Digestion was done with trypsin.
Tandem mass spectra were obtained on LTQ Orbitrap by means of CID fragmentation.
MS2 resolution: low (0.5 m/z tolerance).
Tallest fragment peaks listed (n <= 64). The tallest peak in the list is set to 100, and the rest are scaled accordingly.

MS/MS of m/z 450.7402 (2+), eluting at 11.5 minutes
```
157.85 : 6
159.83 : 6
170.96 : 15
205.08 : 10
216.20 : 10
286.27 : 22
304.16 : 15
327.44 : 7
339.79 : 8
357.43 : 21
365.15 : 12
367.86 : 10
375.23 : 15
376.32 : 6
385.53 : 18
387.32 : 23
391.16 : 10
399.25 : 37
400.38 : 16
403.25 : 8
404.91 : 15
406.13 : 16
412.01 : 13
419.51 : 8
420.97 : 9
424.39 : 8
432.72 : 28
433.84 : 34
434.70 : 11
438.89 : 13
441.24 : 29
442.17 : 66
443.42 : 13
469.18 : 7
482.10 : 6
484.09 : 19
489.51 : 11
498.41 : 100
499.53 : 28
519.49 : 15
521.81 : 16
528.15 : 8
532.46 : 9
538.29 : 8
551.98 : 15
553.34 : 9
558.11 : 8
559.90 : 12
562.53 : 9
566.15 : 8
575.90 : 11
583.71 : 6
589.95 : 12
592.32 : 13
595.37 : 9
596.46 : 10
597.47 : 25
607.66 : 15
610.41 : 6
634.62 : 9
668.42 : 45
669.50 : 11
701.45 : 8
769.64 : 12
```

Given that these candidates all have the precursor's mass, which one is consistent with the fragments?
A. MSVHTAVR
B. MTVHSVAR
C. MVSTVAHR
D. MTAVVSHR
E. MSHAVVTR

D (MTAVVSHR).

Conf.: probable, 95%
Labelled peaks:
399.25: y3
498.41: y4
597.47: y5
668.42: y6
304.16: b3
403.25: b4
205.08: a2
442.17: precursor-H2O^2
499.53: y4 iso1
669.50: y6 iso1